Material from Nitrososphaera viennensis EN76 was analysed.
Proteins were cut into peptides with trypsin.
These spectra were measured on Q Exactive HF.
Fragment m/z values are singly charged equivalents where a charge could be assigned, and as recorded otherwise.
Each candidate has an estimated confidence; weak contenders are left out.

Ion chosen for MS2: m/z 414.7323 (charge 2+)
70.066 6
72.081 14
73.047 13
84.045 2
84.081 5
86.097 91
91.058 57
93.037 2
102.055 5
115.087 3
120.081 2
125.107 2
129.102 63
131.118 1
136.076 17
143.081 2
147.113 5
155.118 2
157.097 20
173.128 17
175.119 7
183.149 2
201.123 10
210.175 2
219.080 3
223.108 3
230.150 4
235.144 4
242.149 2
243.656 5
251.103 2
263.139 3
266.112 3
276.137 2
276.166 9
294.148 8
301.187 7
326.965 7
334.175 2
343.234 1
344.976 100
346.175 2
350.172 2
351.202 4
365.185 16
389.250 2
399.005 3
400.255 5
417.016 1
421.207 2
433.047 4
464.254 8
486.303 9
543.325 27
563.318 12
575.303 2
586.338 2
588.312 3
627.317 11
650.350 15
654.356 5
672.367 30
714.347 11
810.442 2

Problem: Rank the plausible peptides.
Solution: GVEGPITR [0.99]

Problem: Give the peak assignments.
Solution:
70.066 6 imm P
72.081 14 imm V
73.047 13 ?
84.045 2 imm E-H2O
84.081 5 ?
86.097 91 imm L/I
91.058 57 ?
93.037 2 ?
102.055 5 imm E
115.087 3 ?
120.081 2 ?
125.107 2 ?
129.102 63 a2
131.118 1 ?
136.076 17 ?
143.081 2 ?
147.113 5 ?
155.118 2 ?
157.097 20 b2
173.128 17 ?
175.119 7 y1
183.149 2 ?
201.123 10 ?
210.175 2 ?
219.080 3 ?
223.108 3 ?
230.150 4 ?
235.144 4 y4-NH3 2+
242.149 2 ?
243.656 5 y4 2+
251.103 2 ?
263.139 3 ?
266.112 3 ?
276.137 2 ?
276.166 9 y2
294.148 8 ?
301.187 7 ?
326.965 7 ?
334.175 2 ?
343.234 1 ?
344.976 100 ?
346.175 2 ?
350.172 2 ?
351.202 4 ?
365.185 16 ?
389.250 2 y3
399.005 3 ?
400.255 5 ?
417.016 1 ?
421.207 2 ?
433.047 4 ?
464.254 8 ?
486.303 9 y4
543.325 27 y5
563.318 12 ?
575.303 2 ?
586.338 2 ?
588.312 3 ?
627.317 11 ?
650.350 15 ?
654.356 5 ?
672.367 30 y6
714.347 11 ?
810.442 2 ?